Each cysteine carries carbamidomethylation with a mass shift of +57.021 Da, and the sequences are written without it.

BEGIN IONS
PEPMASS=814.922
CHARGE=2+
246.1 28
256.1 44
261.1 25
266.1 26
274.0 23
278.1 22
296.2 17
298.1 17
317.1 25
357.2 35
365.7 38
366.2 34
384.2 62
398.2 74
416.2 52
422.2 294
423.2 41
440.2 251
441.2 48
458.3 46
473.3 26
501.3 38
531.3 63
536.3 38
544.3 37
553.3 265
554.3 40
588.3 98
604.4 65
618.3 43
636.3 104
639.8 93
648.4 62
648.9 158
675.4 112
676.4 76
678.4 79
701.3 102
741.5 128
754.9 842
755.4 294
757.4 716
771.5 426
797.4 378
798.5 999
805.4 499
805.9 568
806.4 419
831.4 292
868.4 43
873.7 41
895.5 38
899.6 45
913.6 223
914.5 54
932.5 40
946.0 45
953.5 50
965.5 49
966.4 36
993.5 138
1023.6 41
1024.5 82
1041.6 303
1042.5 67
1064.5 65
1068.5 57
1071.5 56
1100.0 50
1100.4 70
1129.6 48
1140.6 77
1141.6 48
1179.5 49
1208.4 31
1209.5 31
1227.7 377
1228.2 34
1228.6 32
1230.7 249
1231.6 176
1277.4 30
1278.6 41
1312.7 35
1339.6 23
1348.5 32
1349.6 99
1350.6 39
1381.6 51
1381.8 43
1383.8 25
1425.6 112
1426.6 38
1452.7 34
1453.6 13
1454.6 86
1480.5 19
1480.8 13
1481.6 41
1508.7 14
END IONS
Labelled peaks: 798.5 (y8), 757.4 (y14^2), 805.9 (precursor-18^2), 1227.7 (y11), 1041.6 (y10), 831.4 (b7), 913.6 (y9), 741.5 (y7), 588.3 (b5), 1024.5 (y10-17), 678.4 (y12^2), 1042.5 (y10+i), 531.3 (y5), 384.2 (b4-18), 914.5 (y9+i), 256.1 (b3-18), 1023.6 (y10-18), 895.5 (y9-18), 1312.7 (b12), 317.1 (y3), 1383.8 (b13), 274.0 (b3)
Suggested sequence: DGTKWQDGPLTLAAR
Assignment confidence: 0.99
Calculated mass: 1627.8318 Da | Share of listed intensity explained: 37% | Order not fixed by the main ion series: G2-T3, P9-L10, T11-L12, A14-R15

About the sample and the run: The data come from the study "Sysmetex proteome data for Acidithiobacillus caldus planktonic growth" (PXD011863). Material from Acidithiobacillus caldus was analysed. Experimental condition: material: planktonic cells. Proteolytic enzyme: trypsin. Spectrometer: LTQ Orbitrap Elite. Fragment m/z values are accurate only to about 0.5.